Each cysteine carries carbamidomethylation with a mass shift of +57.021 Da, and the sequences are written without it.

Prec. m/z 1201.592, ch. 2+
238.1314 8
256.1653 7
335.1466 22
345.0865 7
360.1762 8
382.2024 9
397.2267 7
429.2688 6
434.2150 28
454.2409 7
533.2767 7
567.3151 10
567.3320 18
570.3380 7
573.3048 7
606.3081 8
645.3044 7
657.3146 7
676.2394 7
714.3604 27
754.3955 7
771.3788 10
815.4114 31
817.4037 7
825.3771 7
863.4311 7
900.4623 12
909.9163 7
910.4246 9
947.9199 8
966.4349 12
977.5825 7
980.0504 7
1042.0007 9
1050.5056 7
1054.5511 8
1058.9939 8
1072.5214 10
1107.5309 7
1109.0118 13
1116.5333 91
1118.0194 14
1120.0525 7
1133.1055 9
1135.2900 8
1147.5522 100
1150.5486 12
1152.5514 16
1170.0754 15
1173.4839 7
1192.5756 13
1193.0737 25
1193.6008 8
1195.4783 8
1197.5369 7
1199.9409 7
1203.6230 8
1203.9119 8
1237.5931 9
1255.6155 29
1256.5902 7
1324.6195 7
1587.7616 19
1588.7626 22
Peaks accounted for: 335.1466 = y2, 434.2150 = y3, 454.2409 = b4, 567.3320 = b5, 645.3044 = PWIM[+15.9949]T internal, 714.3604 = b6, 815.4114 = b7, 825.3771 = y6, 909.9163 = y15-17^2, 910.4246 = y15-17^2 13C, 966.4349 = y16-17^2, 1050.5056 = y8, 1058.9939 = y17-18^2, 1107.5309 = y18-18^2, 1116.5333 = y18^2, 1147.5522 = y9, 1192.5756 = precursor-18^2, 1193.0737 = precursor-17^2, 1237.5931 = b11-18, 1255.6155 = b11, 1587.7616 = y13, 1588.7626 = y13 13C
Potential peptides: {"VAPWIM[+15.9949]TPNTQPPQEVYVCR": "near certain"}
Modified residues: oxidation on M6 | Cleavages seen: 10 of 19 | From protein: Protein-arginine deiminase type-4 (Padi4, Q9Z183) | Protein positions: 293-312 | Species: Mus musculus | Precursor neutral mass: 2401.169 Da

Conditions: Species sampled: Mus musculus. The sample: material: spleen macrophages; health: beta-thalassemia; genotype: Hbbth3/+ (heterozygous beta1/beta2 globin deletion). The digesting enzyme was trypsin. MS instrument: timsTOF Pro 2.